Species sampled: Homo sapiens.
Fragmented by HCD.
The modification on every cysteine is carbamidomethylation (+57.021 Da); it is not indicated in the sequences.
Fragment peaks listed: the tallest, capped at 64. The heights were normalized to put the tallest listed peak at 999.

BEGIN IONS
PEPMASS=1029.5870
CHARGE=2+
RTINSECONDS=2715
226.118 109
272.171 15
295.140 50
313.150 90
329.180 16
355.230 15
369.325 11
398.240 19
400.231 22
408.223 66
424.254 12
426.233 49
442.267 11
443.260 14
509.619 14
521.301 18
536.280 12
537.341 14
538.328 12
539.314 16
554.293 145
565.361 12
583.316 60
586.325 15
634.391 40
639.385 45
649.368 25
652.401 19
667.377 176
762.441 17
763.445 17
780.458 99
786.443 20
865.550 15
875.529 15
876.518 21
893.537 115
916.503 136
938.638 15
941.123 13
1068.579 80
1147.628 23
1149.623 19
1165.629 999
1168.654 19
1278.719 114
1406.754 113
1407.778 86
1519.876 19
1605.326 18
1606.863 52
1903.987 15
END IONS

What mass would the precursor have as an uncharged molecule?
A neutral mass of 2057.159 Da follows from (m/z − 1.00728) × 2.

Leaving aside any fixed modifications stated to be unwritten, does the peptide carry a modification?
Nope.

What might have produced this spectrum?
ILPQSIQLPPGQSLSVGAPR - almost certain, 99%

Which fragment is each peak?
226.118: PQ internal; 272.171: y2; 295.140: PQS-H2O internal; 313.150: PQS internal; 329.180: QSI internal; 355.230: IQL internal; 400.231: y4; 426.233: LPQS internal; 442.267: SIQL internal; 521.301: b5-H2O; 539.314: b5; 554.293: PQSIQ internal; 583.316: y12^2; 586.325: y6; 634.391: b6-H2O; 652.401: b6; 667.377: PQSIQL internal; 762.441: b7-H2O; 763.445: b7-NH3; 780.458: b7; 786.443: y8; 865.550: a8; 875.529: b8-H2O; 876.518: b8-NH3; 893.537: b8; 916.503: y18^2; 1068.579: y11; 1147.628: y12-H2O; 1165.629: y12; 1278.719: y13; 1406.754: y14; 1519.876: y15; 1606.863: y16

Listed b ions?
b5, b6, b7 and b8.

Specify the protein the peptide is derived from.
Protein PRRC2B (PRRC2B, Q5JSZ5), residues 2091 to 2110.

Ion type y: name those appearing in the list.
y2, y4, y6, y8, y11, y12, y13, y14, y15, y16 and y18.

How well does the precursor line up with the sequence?
The mass error is -1.9 ppm, as the calculated m/z is 1029.5889.